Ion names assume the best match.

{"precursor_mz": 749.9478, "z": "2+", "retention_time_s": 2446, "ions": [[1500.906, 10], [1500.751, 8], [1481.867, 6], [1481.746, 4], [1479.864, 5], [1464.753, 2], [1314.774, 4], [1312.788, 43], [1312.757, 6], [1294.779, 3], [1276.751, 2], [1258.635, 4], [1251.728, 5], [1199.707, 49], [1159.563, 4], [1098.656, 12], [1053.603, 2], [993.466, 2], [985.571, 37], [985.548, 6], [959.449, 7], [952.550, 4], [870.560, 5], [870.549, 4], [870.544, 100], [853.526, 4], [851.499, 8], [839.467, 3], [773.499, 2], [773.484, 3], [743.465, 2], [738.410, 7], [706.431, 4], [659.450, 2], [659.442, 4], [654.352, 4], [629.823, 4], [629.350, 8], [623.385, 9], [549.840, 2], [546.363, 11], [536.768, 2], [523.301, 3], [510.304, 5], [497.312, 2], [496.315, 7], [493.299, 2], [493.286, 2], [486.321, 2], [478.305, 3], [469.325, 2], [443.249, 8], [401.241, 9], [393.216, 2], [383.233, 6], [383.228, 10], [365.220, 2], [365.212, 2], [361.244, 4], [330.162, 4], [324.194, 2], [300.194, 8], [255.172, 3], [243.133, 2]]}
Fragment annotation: 300.19: b3; 361.24: y3; 383.23: b4-18; 401.24: b4; 443.25: internal ITLD; 493.29: y9^2; 496.32: b5-18; 510.30: internal PNIGK; 546.36: y5; 549.84: y10^2; 629.35: b6; 659.44: y6; 706.43: y13^2; 773.48: y7; 853.53: y8-17; 870.54: y8; 985.57: y9; 1098.66: y10; 1199.71: y11; 1251.73: b12; 1294.78: y12-18; 1312.79: y12
Proposed peptide: SVITLDPNIGKITK - almost certain, 99%
PTMs: none
Chemical formula: C67H119N17O21
Theoretical neutral mass: 1497.8766 Da
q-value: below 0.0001
Order not fixed by the main ion series: G10-K11, T13-K14

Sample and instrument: The sample material stems from Chryseobacterium nematophagum. Conditions of this sample: material: culture supernatant (secreted proteins); time: overnight culture; extract: TCA precipitation. Digest: trypsin. Instrument for these spectra: timsTOF HT.